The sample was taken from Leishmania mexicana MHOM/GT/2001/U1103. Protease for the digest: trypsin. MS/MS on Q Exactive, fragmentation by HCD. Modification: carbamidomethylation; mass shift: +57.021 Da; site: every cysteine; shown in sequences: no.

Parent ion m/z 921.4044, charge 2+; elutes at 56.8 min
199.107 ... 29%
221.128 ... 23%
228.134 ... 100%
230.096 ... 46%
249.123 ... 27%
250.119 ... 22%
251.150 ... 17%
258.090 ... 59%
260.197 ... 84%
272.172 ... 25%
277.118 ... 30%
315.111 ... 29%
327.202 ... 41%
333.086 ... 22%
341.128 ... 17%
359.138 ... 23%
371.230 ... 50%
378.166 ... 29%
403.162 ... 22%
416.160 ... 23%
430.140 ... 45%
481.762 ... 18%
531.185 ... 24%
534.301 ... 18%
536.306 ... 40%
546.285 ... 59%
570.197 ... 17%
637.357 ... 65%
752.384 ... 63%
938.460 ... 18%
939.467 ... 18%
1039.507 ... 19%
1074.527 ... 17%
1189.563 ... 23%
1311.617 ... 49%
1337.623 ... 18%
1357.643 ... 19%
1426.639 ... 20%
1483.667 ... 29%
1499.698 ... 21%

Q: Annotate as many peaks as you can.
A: 260.20 y2; 637.36 y5; 752.38 y6; 258.09 int(PC); 371.23 y3-H2O; 1311.62 y11; 230.10 int(PC-CO); 430.14 int(PCGN[Deamidated]); 536.31 y4; 277.12 int(FE); 1483.67 y13; 199.11 b2; 378.17 int(TFE); 315.11 int(PCG); 249.12 int(TF); 531.19 b5; 359.14 b3; 221.13 int(TF-CO); 416.16 b4; 333.09 int(CGN[Deamidated]); 403.16 int(TWD); 1426.64 y12; 1039.51 y8; 939.47 y7 13C; 938.46 y7; 341.13 b3-H2O; 570.20 b6-H2O

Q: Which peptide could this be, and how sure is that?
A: {"TPCGN[Deamidated]GTNTWDTFELK": "confident"}

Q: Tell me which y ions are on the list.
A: y2, y4, y5, y6, y7, y8, y11, y12 and y13.

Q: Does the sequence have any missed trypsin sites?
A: No site was missed.

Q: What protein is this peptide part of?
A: Small ribosomal subunit protein uS10 (LMXM_28_1010, E9AZR7), residues 65 to 80.